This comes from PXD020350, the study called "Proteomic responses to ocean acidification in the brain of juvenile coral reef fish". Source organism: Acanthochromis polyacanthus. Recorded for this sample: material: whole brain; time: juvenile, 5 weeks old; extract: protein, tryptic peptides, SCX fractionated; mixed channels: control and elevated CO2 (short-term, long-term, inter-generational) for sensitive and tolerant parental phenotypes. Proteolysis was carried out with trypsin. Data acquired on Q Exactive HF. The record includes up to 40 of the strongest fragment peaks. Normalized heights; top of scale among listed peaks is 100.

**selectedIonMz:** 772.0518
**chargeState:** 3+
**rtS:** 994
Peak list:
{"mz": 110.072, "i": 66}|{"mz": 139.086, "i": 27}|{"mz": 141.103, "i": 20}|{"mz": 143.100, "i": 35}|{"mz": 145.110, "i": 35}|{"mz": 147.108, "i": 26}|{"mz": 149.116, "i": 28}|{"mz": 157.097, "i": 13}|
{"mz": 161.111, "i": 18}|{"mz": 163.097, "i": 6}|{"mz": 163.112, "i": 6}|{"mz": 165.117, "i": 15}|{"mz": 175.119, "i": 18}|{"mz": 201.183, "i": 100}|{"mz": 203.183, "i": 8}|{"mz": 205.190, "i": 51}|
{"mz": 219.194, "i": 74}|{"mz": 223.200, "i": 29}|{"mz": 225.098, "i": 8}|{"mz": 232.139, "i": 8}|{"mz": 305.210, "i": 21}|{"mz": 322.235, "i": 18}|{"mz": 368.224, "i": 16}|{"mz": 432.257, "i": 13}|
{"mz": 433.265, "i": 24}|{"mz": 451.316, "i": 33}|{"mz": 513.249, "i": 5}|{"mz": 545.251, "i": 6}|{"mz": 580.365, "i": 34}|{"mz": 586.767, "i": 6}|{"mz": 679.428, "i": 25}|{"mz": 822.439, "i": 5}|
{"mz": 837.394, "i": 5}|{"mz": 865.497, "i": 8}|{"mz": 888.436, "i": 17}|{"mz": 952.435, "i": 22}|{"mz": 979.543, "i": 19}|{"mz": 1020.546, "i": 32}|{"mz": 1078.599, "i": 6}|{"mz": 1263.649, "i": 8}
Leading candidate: [+304.2054]-QM[+15.9949]EQDHM[+15.9949]VNWVEK[+304.2054] [99%]
Mods: an iTRAQ 8-plex tag on the N-terminus, oxidation on M2, oxidation on M7 and an iTRAQ 8-plex tag on K13; Formula: C85[13C]14H156N26[15N]2O31S2; Matched intensity: 31%; Organism: Acanthochromis polyacanthus; Stretches of unproven order: M2-Q4
Peak identities:
* 110.072 = H immonium
* 305.210 = cleaved tag
* 433.265 = b1+
* 451.316 = y1+
* 545.251 = b6++
* 580.365 = y2+
* 679.428 = y3+
* 837.394 = b4+
* 865.497 = y4+
* 888.436 = b5-CH4SO+
* 952.435 = b5+
* 979.543 = y5+
* 1078.599 = y6+